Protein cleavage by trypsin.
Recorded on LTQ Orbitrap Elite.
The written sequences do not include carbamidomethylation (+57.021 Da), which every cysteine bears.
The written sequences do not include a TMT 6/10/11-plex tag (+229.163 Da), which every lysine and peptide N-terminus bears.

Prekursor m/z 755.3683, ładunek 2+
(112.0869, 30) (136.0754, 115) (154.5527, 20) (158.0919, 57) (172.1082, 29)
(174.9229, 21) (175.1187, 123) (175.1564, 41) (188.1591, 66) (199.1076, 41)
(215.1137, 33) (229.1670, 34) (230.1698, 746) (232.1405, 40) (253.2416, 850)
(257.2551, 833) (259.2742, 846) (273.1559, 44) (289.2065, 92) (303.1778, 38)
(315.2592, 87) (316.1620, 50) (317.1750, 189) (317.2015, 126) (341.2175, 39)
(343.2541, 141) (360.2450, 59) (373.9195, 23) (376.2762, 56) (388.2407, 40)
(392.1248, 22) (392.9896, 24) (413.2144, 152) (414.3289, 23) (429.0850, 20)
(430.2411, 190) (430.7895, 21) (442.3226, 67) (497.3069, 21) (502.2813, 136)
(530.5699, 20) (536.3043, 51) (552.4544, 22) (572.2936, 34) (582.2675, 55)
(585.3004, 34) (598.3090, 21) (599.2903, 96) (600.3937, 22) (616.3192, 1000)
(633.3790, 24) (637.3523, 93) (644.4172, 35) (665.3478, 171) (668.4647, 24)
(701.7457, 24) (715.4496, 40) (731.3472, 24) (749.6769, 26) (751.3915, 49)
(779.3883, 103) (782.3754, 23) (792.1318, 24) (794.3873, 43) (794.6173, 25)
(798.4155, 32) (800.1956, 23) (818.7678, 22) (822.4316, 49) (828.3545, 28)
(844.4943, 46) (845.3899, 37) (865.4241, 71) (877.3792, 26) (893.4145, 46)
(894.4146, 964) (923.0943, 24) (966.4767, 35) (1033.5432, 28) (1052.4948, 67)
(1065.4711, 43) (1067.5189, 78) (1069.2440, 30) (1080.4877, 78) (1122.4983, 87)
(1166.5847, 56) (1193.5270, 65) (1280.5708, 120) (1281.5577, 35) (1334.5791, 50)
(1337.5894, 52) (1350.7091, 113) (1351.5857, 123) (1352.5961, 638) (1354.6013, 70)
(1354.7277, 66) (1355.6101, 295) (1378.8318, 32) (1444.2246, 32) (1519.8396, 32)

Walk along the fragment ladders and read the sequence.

Neutral precursor mass: 1508.722 Da, from m/z 755.3683 at charge 2+.

Series: y; read from: C-terminus; start: water plus a proton (19.018):
y1 175.1187: +156.1009 = R
y2 232.1405: +57.0218 = G
y4 430.2411: +198.1006 = a gap, perhaps P + T
y5 616.3192: +186.0781 = W
y6 731.3472: +115.0280 = D
y7 845.3899: +114.0427 = N
y9 1065.4711: +220.0812 = a gap, perhaps G + Y
y10 1122.4983: +57.0272 = G
y11 1193.5270: +71.0287 = A
Step from the final y ion to the whole peptide (MH+): 316.20 = S with the terminal +229.16

For the b series, read from the N-terminus and start from a proton (1.007):
b1 317.2015: +316.1942 = S with the terminal +229.16
b2 388.2407: +71.0392 = A
b? 502.2813: +114.0406 = perhaps N, or G + G
b? 665.3478: +163.0665 = Y
b? 779.3883: +114.0405 = N
b? 894.4146: +115.0263 = D
b? 1080.4877: +186.0731 = W

Across the two ladders, b 502.2813 to the complement of y 1065.4711: 57.02 = G

From these steps alone: SAGGYNDW<gap 198.1006>GR.

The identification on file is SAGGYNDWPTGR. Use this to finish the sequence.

198.1006 Da is PT, whose residues add up to 198.100.
Its calculated mass is 1508.721 Da, and the precursor gives 1508.722.

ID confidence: almost certain
Fragment annotation: 175.1187 y1 | 232.1405 y2 | 430.2411 y4 | 616.3192 y5 | 731.3472 y6 | 845.3899 y7 | 1065.4711 y9 | 1122.4983 y10 | 1193.5270 y11 | 317.2015 b1 | 388.2407 b2 | 502.2813 b4 | 665.3478 b5 | 779.3883 b6 | 894.4146 b7 | 1080.4877 b8 | 158.0919 y1-NH3 | 215.1137 y2-NH3 | 316.1620 y3-NH3 | 413.2144 y4-NH3 | 598.3090 y5-H2O | 599.2903 y5-NH3 | 289.2065 a1 | 360.2450 a2 | 637.3523 a5 | 751.3915 a6 | 1052.4948 a8 | 112.0869 imm(R-NH3) | 136.0754 imm(Y) | 230.1698 intact tag